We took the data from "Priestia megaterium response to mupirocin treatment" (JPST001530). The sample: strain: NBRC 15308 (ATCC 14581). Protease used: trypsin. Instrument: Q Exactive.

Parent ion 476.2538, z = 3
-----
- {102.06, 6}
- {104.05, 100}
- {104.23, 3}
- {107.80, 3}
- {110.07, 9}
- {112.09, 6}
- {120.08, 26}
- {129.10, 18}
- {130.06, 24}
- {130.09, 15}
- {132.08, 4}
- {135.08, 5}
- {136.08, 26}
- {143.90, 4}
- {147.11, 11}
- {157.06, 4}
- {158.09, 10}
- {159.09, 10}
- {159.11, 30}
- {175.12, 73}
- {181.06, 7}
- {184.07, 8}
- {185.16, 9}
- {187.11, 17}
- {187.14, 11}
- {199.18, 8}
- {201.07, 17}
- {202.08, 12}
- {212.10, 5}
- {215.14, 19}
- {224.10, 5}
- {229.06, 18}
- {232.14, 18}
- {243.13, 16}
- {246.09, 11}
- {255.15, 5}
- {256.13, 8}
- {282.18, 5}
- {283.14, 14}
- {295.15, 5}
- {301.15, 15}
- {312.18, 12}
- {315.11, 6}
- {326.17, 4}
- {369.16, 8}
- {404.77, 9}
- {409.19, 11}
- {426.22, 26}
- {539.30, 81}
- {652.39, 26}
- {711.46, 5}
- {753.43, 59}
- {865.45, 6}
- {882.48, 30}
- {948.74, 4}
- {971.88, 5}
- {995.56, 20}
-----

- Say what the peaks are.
  102.06 [immonium E], 104.05 [immonium M], 110.07 [immonium H], 112.09 [immonium R-17], 158.09 [y1-17], 159.11 [int. SV-28], 175.12 [y1], 184.07 [int. NS-18], 187.11 [int. SV], 187.14 [int. TI-28], 202.08 [int. NS], 215.14 [int. TI], 229.06 [b2-17], 243.13 [int. IE], 246.09 [b2], 283.14 [int. NSV-18], 295.15 [y2-17], 301.15 [int. NSV], 312.18 [y2], 315.11 [b3-18], 409.19 [y3-17], 426.22 [y3], 539.30 [y4], 652.39 [y5], 753.43 [y6], 865.45 [y7-17], 882.48 [y7], 995.56 [y8]

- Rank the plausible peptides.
  MNSVIETILNHR, 0.99

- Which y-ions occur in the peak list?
  y1, y2, y3, y4, y5, y6, y7 and y8.

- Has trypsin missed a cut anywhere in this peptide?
  None were missed.

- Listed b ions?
  b2.